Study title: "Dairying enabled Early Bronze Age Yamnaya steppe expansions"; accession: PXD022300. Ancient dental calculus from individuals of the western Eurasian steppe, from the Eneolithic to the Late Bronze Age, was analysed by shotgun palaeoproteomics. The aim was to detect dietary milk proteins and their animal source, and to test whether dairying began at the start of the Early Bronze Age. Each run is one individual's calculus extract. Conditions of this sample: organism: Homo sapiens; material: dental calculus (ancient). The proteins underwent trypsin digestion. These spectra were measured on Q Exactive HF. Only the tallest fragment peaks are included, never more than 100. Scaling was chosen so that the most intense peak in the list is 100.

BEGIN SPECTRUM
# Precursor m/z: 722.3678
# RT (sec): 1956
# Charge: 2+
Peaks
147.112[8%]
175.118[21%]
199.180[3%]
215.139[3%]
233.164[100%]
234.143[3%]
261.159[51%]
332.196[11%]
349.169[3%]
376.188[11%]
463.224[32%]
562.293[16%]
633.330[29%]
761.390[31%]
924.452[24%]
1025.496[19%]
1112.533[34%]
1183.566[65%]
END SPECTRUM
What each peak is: 175.118 [y1 +R] | 376.188 [y4 +GSG] | 463.224 [y5 +S] | 562.293 [y6 +V] | 633.330 [y7 +A] | 761.390 [y8 +Q] | 924.452 [y9 +Y] | 1025.496 [y10 +T] | 1112.533 [y11 +S] | 1183.566 [y12 +A] | 261.159 [b2 +FI] | 332.196 [b3 +A] | 233.164 [a2]
Leading candidate: FIASTYQAVSGSGR 99%
Monoisotopic mass: 1442.7154 Da
Error: +3.9 ppm
Intensity explained: 96%
Bonds covered: 10 of 13
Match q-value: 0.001
Observed mass: 1442.721 Da